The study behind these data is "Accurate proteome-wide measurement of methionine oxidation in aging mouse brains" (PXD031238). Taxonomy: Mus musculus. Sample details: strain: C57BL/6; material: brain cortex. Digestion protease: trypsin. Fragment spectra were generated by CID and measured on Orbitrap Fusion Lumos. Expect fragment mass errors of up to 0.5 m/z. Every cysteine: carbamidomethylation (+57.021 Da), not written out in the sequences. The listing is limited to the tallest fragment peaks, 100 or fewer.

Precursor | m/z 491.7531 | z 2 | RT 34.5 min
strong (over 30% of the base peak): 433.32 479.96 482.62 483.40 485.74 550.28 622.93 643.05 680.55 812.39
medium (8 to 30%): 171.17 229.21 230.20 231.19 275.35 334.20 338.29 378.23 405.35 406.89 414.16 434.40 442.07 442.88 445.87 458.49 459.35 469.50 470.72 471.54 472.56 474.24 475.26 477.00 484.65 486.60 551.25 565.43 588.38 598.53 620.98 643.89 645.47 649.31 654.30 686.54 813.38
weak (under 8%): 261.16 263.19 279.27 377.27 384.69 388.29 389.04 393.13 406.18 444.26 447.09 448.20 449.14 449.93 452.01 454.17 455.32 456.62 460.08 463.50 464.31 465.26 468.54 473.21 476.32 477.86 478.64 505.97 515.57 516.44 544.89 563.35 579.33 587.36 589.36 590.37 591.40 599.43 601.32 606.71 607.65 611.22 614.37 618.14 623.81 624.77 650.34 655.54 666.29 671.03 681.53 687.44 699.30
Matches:
1) VAYVPDYR: 0.95
Error: -0.3 ppm
Matched intensity: 31%
Bonds covered: 4 of 7
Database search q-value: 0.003
Source protein: NADH dehydrogenase [ubiquinone] 1 beta subcomplex subunit 11, mitochondrial (Ndufb11, O09111)
Residues: 104-111
Organism: Mus musculus
Order not fixed by the main ion series: V1-A2, P5-D6, Y7-R8
Fragment matches: {"y2": 338.29, "y4": 550.28, "y5": 649.31, "y6": 812.39, "y6++": 406.89, "b2": 171.17, "b3": 334.20, "b4": 433.32, "b6": 645.47, "precursor-H2O++": 482.62, "b4 M+1": 434.40, "y4 M+1": 551.25, "y5 M+1": 650.34, "y6 M+1": 813.38}